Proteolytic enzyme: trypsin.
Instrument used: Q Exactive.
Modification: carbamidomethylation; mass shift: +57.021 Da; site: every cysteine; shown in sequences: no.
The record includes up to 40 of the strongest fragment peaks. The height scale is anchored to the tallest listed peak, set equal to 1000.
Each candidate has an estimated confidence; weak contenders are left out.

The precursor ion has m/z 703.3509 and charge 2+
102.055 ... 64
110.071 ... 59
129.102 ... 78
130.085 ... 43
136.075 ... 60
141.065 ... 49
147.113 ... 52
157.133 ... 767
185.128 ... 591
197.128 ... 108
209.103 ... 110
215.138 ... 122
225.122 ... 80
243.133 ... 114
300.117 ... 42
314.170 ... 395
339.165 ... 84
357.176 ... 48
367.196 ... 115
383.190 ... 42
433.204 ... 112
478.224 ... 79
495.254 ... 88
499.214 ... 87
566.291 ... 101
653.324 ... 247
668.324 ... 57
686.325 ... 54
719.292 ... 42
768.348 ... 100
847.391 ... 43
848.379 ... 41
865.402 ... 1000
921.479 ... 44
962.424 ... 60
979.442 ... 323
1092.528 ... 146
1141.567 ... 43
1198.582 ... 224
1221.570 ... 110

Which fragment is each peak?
[(102.055, "E immonium"), (129.102, "y1-18"), (130.085, "y1-17"), (136.075, "Y immonium"), (147.113, "y1"), (157.133, "a2"), (185.128, "b2"), (215.138, "int(IE-28)"), (225.122, "int(IE-18)"), (243.133, "int(IE)"), (300.117, "int(PDS)"), (314.170, "b3"), (339.165, "int(ELN-18)"), (357.176, "int(ELN)"), (367.196, "y3"), (433.204, "y8^2+"), (478.224, "y4-17"), (495.254, "y4"), (499.214, "int(PDSAQ)"), (566.291, "y5"), (653.324, "y6"), (768.348, "y7"), (847.391, "y8-18"), (848.379, "y8-17"), (865.402, "y8"), (962.424, "y9-17"), (979.442, "y9"), (1092.528, "y10"), (1221.570, "y11")]

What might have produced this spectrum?
AIELNPDSAQGYK
Reliability: very high
Lower-ranked matches: none

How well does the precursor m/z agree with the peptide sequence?
Calculated m/z: 703.3515; error: -0.9 ppm.

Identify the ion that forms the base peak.
Identity of m/z 865.402: y8 - the last 8 residues (PDSAQGYK), charge 1+.

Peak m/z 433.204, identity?
The signal at m/z 433.204 corresponds to y8^2+, namely the last 8 residues (PDSAQGYK), charge 2+.